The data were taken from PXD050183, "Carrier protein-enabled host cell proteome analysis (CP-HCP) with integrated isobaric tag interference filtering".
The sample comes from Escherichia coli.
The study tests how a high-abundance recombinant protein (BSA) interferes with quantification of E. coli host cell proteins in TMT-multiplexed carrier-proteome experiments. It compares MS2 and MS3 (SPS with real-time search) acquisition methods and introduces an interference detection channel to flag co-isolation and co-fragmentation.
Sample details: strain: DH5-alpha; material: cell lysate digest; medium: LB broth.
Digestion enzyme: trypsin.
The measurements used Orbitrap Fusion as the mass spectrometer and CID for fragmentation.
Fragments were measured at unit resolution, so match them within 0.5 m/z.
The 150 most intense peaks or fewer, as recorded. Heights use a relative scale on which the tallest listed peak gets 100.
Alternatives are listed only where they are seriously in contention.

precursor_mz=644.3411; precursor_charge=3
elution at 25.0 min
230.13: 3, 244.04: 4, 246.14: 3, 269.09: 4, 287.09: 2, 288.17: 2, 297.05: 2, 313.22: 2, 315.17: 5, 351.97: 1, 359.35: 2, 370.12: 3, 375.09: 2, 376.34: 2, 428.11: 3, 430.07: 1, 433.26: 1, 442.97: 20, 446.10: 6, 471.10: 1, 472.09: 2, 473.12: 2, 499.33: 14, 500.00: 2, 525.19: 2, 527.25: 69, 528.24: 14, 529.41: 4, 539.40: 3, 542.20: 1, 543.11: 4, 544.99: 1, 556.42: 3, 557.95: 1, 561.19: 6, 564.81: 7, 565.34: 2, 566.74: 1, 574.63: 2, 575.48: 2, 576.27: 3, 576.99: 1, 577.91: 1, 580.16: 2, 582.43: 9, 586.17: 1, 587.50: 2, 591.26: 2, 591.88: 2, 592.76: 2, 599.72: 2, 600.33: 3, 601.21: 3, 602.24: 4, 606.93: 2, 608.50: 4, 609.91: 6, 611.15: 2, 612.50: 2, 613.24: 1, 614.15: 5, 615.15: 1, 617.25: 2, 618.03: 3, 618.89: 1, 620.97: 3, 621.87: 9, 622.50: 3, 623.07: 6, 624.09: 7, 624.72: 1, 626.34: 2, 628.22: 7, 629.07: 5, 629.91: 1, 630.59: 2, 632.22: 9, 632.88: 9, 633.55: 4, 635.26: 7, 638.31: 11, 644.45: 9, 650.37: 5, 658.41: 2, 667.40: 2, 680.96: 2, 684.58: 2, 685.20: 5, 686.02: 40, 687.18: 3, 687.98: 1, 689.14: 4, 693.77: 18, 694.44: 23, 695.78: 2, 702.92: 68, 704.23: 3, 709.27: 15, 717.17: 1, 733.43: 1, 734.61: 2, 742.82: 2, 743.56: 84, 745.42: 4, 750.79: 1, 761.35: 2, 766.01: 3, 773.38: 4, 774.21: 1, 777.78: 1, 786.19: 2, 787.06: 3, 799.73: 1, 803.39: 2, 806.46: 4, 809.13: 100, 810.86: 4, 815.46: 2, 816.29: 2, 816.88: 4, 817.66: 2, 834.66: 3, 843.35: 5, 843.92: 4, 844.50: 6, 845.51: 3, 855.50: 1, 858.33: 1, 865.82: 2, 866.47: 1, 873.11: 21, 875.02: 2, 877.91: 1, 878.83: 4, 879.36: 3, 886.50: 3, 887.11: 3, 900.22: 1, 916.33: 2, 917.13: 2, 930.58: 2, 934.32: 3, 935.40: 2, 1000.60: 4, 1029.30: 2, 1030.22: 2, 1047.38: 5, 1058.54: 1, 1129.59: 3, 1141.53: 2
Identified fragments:
809.13	y13++
743.56	y12++
527.25	y5+
702.92	b12++
686.02	y11++
873.11	y15++
442.97	y6++
693.77	b12-H2O++
528.24	y5+ isotope
499.33	y7++
638.31	precursor-H2O+++
632.22	b7+
621.87	y9++
582.43	y15+++
446.10	b5+
561.19	b6+
1047.38	b11+
315.17	b4+
689.14	b8+
244.04	b3+
246.14	y2+
934.32	b10+
Likeliest peptide: ADGAMDAGNMLK(+229.16)PALAR
ID confidence: confident, 99%
PTMs: a TMT 6/10/11-plex tag on K12 | Theoretical neutral mass: 1929.9967 Da | Explained intensity: 58% | Backbone bonds with an ion: 11 of 16 | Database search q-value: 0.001 | Protein match: Chaperone protein ClpB (clpB, P63285) | Protein's organism: Escherichia coli | Residues whose order the peaks leave open: A1-D2, N9-M10, P13-L15, A16-R17